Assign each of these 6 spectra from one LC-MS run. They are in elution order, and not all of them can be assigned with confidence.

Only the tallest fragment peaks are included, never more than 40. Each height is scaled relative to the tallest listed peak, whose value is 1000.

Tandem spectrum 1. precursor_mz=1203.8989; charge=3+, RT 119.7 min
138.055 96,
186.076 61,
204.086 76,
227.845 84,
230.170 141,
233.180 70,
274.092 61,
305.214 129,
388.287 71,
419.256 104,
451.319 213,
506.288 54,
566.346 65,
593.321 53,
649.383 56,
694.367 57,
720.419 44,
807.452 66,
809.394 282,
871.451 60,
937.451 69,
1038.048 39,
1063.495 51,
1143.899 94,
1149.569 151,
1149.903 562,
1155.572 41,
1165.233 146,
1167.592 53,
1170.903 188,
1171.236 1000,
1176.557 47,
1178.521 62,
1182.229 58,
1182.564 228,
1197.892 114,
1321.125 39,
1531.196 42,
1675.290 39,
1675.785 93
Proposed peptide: [TMTpro]-NSSTDQGS[Phospho]DEEGSLQK[TMTpro]EQESAM[Oxidation]DK[TMTpro] as its M+1 isotope (highly likely); alternatively [TMTpro]-NSSTDQGSDEEGS[Phospho]LQK[TMTpro]EQESAM[Oxidation]DK[TMTpro] as its M+1 isotope (less likely)
Neutral mass: 3608.675 Da (M+1 peak)
Annotated peaks (first sequence):
138.055 96 "?",
186.076 61 "?",
204.086 76 "?",
227.845 84 "?",
230.170 141 "?",
233.180 70 "?",
274.092 61 "?",
305.214 129 "cleaved tag",
388.287 71 "?",
419.256 104 "b1",
451.319 213 "y1",
506.288 54 "b2",
566.346 65 "y2",
593.321 53 "b3",
649.383 56 "y3-CH4SO",
694.367 57 "b4",
720.419 44 "y4-CH4SO",
807.452 66 "y5-CH4SO",
809.394 282 "b5",
871.451 60 "y5",
937.451 69 "b6",
1038.048 39 "y13++",
1063.495 51 "b8-H3PO4",
1143.899 94 "?",
1149.569 151 "?",
1149.903 562 "?",
1155.572 41 "?",
1165.233 146 "?",
1167.592 53 "?",
1170.903 188 "precursor-H3PO4+++",
1171.236 1000 "precursor-H3PO4+++ iso1",
1176.557 47 "?",
1178.521 62 "b9-H3PO4",
1182.229 58 "precursor-CH4SO+++",
1182.564 228 "precursor-CH4SO+++ iso1",
1197.892 114 "precursor-NH3+++",
1321.125 39 "?",
1531.196 42 "?",
1675.290 39 "?",
1675.785 93 "?"

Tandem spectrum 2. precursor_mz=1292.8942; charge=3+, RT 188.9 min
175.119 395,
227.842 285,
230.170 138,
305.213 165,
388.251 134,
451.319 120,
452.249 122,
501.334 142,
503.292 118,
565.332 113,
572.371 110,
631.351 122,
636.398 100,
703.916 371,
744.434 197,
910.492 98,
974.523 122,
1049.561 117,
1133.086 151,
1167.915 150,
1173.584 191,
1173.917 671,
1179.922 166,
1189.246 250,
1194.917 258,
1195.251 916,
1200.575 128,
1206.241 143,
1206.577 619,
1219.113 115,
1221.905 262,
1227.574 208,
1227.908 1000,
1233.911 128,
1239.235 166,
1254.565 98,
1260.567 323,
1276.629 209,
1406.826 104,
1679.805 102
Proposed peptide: [TMTpro]-M[Oxidation]LAES[Phospho]DES[Phospho]GDEESVS[Phospho]QTDK[TMTpro]TELQNTLR (less likely); alternatively [TMTpro]-M[Oxidation]LAES[Phospho]DESGDEES[Phospho]VS[Phospho]QTDK[TMTpro]TELQNTLR (less likely); alternatively [TMTpro]-M[Oxidation]LAES[Phospho]DES[Phospho]GDEESVSQT[Phospho]DK[TMTpro]TELQNTLR (less likely); alternatively [TMTpro]-M[Oxidation]LAES[Phospho]DESGDEES[Phospho]VSQT[Phospho]DK[TMTpro]TELQNTLR (less likely)
Neutral mass: 3875.661 Da
Annotated peaks (first sequence):
175.119 395 "y1",
227.842 285 "?",
230.170 138 "?",
305.213 165 "cleaved tag",
388.251 134 "?",
451.319 120 "?",
452.249 122 "b1",
501.334 142 "b2-CH4SO",
503.292 118 "y4",
565.332 113 "b2",
572.371 110 "b3-CH4SO",
631.351 122 "y5",
636.398 100 "?",
703.916 371 "y9++",
744.434 197 "y6",
910.492 98 "y13-H3PO4++",
974.523 122 "y8",
1049.561 117 "?",
1133.086 151 "?",
1167.915 150 "?",
1173.584 191 "?",
1173.917 671 "?",
1179.922 166 "?",
1189.246 250 "?",
1194.917 258 "?",
1195.251 916 "?",
1200.575 128 "?",
1206.241 143 "?",
1206.577 619 "?",
1219.113 115 "?",
1221.905 262 "?",
1227.574 208 "?",
1227.908 1000 "?",
1233.911 128 "?",
1239.235 166 "?",
1254.565 98 "?",
1260.567 323 "?",
1276.629 209 "?",
1406.826 104 "y9",
1679.805 102 "?"

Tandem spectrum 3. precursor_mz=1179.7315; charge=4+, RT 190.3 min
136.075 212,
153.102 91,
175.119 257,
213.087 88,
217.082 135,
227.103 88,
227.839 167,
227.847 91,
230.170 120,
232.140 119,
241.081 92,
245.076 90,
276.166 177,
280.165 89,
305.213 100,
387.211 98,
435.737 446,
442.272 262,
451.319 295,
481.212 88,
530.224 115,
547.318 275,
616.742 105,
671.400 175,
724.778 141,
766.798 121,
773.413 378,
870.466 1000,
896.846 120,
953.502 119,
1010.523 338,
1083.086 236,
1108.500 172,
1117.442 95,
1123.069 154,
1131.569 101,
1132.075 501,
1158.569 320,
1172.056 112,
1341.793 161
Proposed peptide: [TMTpro]-HTS[Phospho]DYEDTDTEGGAYT[Phospho]DQELDETLNDEVGT[Phospho]PPESAITR (less likely); alternatively [TMTpro]-HTS[Phospho]DYEDTDTEGGAYTDQELDET[Phospho]LNDEVGT[Phospho]PPESAITR (less likely); alternatively [TMTpro]-HTSDY[Phospho]EDTDTEGGAY[Phospho]TDQELDETLNDEVGT[Phospho]PPESAITR (less likely); alternatively [TMTpro]-HTS[Phospho]DYEDTDTEGGAY[Phospho]TDQELDETLNDEVGT[Phospho]PPESAITR (less likely)
Neutral mass: 4714.897 Da
Annotated peaks (first sequence):
136.075 212 "immonium Y",
153.102 91 "?",
175.119 257 "y1",
213.087 88 "?",
217.082 135 "internal-DT",
227.103 88 "internal-PE",
227.839 167 "?",
227.847 91 "?",
230.170 120 "?",
232.140 119 "?",
241.081 92 "?",
245.076 90 "internal-ED",
276.166 177 "y2",
280.165 89 "?",
305.213 100 "cleaved tag",
387.211 98 "y7++",
435.737 446 "y8++",
442.272 262 "b1",
451.319 295 "?",
481.212 88 "?",
530.224 115 "?",
547.318 275 "y5",
616.742 105 "b7++",
671.400 175 "?",
724.778 141 "b9++",
766.798 121 "?",
773.413 378 "y7",
870.466 1000 "y8",
896.846 120 "b13++",
953.502 119 "y9-H3PO4",
1010.523 338 "y10-H3PO4",
1083.086 236 "?",
1108.500 172 "y10",
1117.442 95 "b6",
1123.069 154 "?",
1131.569 101 "?",
1132.075 501 "?",
1158.569 320 "?",
1172.056 112 "?",
1341.793 161 "?"

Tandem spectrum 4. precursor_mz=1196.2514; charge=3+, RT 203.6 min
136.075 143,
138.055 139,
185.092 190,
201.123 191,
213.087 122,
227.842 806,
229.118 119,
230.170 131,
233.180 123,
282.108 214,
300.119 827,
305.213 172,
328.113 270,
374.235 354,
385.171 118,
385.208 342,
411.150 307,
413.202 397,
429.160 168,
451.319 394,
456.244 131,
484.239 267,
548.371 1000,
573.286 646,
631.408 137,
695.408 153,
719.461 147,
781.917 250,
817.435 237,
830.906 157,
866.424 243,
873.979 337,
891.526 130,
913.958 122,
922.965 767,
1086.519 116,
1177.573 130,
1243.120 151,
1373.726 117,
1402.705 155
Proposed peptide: [TMTpro]-S[Phospho]PGK[TMTpro]AEAESDALPDDTVIESEALPSDIAA (about even)
Neutral mass: 3585.732 Da
Annotated peaks:
136.075 143 "?",
138.055 139 "?",
185.092 190 "?",
201.123 191 "?",
213.087 122 "?",
227.842 806 "?",
229.118 119 "?",
230.170 131 "?",
233.180 123 "?",
282.108 214 "internal-PSD-H2O",
300.119 827 "internal-PSD",
305.213 172 "cleaved tag",
328.113 270 "internal-PDD",
374.235 354 "?",
385.171 118 "?",
385.208 342 "?",
411.150 307 "?",
413.202 397 "internal-LPSD",
429.160 168 "internal-PDDT",
451.319 394 "?",
456.244 131 "?",
484.239 267 "internal-PSDIA",
548.371 1000 "?",
573.286 646 "y6",
631.408 137 "?",
695.408 153 "?",
719.461 147 "?",
781.917 250 "b10-H3PO4++",
817.435 237 "b11-H3PO4++",
830.906 157 "b10++",
866.424 243 "b11++",
873.979 337 "b12-H3PO4++",
891.526 130 "?",
913.958 122 "b12-H2O++",
922.965 767 "b12++",
1086.519 116 "b15++",
1177.573 130 "b17-H2O++",
1243.120 151 "b18++",
1373.726 117 "?",
1402.705 155 "?"

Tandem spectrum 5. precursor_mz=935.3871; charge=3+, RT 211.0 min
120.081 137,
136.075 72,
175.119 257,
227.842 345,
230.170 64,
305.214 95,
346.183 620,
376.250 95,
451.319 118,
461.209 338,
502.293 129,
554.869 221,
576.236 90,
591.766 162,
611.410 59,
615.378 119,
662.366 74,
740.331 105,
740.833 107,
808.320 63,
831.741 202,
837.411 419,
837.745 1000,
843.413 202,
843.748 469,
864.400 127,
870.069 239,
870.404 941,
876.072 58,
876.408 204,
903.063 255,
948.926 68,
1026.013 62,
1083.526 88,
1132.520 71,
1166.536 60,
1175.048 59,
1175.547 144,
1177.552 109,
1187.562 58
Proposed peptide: [TMTpro]-AGS[Phospho]ISTLDS[Phospho]LDFARYS[Phospho]DDGNR (about even); alternatively [TMTpro]-AGS[Phospho]IS[Phospho]TLDSLDFARYS[Phospho]DDGNR (less likely); alternatively [TMTpro]-AGS[Phospho]IST[Phospho]LDSLDFARYS[Phospho]DDGNR (less likely)
Neutral mass: 2803.139 Da
Annotated peaks (first sequence):
120.081 137 "immonium F",
136.075 72 "immonium Y",
175.119 257 "y1",
227.842 345 "?",
230.170 64 "?",
305.214 95 "cleaved tag",
346.183 620 "y3",
376.250 95 "b1",
451.319 118 "?",
461.209 338 "y4",
502.293 129 "b3-H3PO4",
554.869 221 "?",
576.236 90 "y5",
591.766 162 "y10-H3PO4++",
611.410 59 "?",
615.378 119 "b4-H3PO4",
662.366 74 "?",
740.331 105 "?",
740.833 107 "?",
808.320 63 "y7-H3PO4",
831.741 202 "?",
837.411 419 "?",
837.745 1000 "?",
843.413 202 "?",
843.748 469 "?",
864.400 127 "?",
870.069 239 "?",
870.404 941 "?",
876.072 58 "?",
876.408 204 "?",
903.063 255 "?",
948.926 68 "?",
1026.013 62 "?",
1083.526 88 "?",
1132.520 71 "?",
1166.536 60 "?",
1175.048 59 "?",
1175.547 144 "?",
1177.552 109 "?",
1187.562 58 "?"

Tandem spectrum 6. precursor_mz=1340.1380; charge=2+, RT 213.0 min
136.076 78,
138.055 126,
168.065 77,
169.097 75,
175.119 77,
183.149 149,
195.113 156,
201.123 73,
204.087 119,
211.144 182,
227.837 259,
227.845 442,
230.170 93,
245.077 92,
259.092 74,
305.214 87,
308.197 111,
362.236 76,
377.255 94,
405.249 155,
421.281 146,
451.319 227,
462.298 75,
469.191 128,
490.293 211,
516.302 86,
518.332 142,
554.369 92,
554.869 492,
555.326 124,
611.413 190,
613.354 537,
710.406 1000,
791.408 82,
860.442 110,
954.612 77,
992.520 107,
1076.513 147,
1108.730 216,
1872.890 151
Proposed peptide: [TMTpro]-GQPASDTDGLDS[Phospho]VEAAAPPPILSS (highly likely)
Precursor error: -1.3 ppm; Neutral mass: 2678.261 Da
Annotated peaks:
136.076 78 "?",
138.055 126 "?",
168.065 77 "?",
169.097 75 "?",
175.119 77 "?",
183.149 149 "?",
195.113 156 "?",
201.123 73 "?",
204.087 119 "?",
211.144 182 "?",
227.837 259 "?",
227.845 442 "?",
230.170 93 "?",
245.077 92 "?",
259.092 74 "?",
305.214 87 "cleaved tag",
308.197 111 "internal-PPI",
362.236 76 "b1",
377.255 94 "?",
405.249 155 "internal-PPPI",
421.281 146 "internal-PPIL",
451.319 227 "?",
462.298 75 "a2",
469.191 128 "?",
490.293 211 "b2",
516.302 86 "y5",
518.332 142 "internal-PPPIL",
554.369 92 "?",
554.869 492 "?",
555.326 124 "?",
611.413 190 "?",
613.354 537 "y6",
710.406 1000 "y7",
791.408 82 "?",
860.442 110 "b6",
954.612 77 "?",
992.520 107 "?",
1076.513 147 "b8",
1108.730 216 "?",
1872.890 151 "?"

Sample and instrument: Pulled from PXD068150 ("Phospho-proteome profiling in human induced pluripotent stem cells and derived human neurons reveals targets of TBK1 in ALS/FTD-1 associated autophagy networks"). Biological source: Homo sapiens. The study identifies TBK1 phosphorylation targets linked to ALS/FTD by comparing isogenic induced pluripotent stem cell lines with different TBK1 genotypes, both as proliferating stem cells and as induced excitatory neurons. Samples were multiplexed with TMTpro 18-plex labels and analysed by phosphoproteomics normalised to protein abundance. Recorded for this sample: method: TMTpro 18-plex, Orbitrap HCD MS2. enzyme=trypsin. Spectra were acquired by HCD fragmentation.